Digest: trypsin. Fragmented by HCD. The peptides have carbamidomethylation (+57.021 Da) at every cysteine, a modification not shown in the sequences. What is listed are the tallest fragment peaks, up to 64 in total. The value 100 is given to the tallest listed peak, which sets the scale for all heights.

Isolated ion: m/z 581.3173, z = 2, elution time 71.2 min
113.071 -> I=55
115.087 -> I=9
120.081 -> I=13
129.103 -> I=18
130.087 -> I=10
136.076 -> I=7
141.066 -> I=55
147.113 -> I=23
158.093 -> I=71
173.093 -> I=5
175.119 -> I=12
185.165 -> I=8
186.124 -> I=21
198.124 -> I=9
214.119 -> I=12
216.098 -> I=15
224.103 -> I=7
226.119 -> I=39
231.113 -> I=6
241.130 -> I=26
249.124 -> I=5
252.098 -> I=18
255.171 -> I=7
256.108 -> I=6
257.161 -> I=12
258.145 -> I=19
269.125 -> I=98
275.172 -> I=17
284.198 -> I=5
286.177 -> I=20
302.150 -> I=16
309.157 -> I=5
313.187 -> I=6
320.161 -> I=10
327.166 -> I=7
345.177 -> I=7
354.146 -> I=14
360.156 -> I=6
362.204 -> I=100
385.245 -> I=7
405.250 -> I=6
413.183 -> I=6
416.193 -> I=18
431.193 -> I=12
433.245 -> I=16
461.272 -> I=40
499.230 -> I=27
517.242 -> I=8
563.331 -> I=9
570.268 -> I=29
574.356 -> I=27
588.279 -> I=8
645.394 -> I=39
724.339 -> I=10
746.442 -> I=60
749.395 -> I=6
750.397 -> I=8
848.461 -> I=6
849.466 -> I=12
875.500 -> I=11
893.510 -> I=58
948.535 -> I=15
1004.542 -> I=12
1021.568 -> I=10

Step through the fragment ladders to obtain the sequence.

The 2+ precursor at m/z 581.3173 corresponds to a neutral mass of 1160.620 Da.

The y ladder begins at 19.018 (water plus a proton) and is read from the C-terminus:
y1 147.113: +128.095 = K
y2 275.172: +128.059 = Q
y3 362.204: +87.032 = S
y4 461.272: +99.068 = V
y5 574.356: +113.084 = L/I
y6 645.394: +71.038 = A
y7 746.442: +101.048 = T
y8 893.510: +147.068 = F
y9 1021.568: +128.058 = Q
Step from the last y ion to MH+: 140.06 = P with the terminal +43.01

Series: b; read from: N-terminus; start: a proton (1.007):
b1 141.066: +140.059 = P with the terminal +43.01
b2 269.125: +128.059 = Q
b3 416.193: +147.068 = F
b4 517.242: +101.049 = T
b5 588.279: +71.037 = A

The spectrum is assigned to [Carbamyl]-PQFTALVSQK, calculated mass 1160.619 Da. Telling L from I takes more than these masses.

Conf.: 99%
Peaks accounted for: {"113.071": "a1", "120.081": "imm. F", "129.103": "y1-H2O", "130.087": "y1-NH3", "141.066": "b1", "147.113": "y1", "173.093": "internal-TA", "216.098": "internal-SQ", "231.113": "internal-FT-H2O", "241.130": "a2", "249.124": "internal-FT", "252.098": "b2-NH3", "257.161": "y2-H2O", "258.145": "y2-NH3", "269.125": "b2", "275.172": "y2", "284.198": "internal-ALV", "286.177": "internal-TAL", "302.150": "internal-FTA-H2O", "320.161": "internal-FTA", "345.177": "y3-NH3", "362.204": "y3", "385.245": "internal-TALV", "416.193": "b3", "433.245": "internal-FTAL", "461.272": "y4", "499.230": "b4-H2O", "517.242": "b4", "570.268": "b5-H2O", "574.356": "y5", "588.279": "b5", "645.394": "y6", "746.442": "y7", "875.500": "y8-H2O", "893.510": "y8", "1004.542": "y9-NH3", "1021.568": "y9"}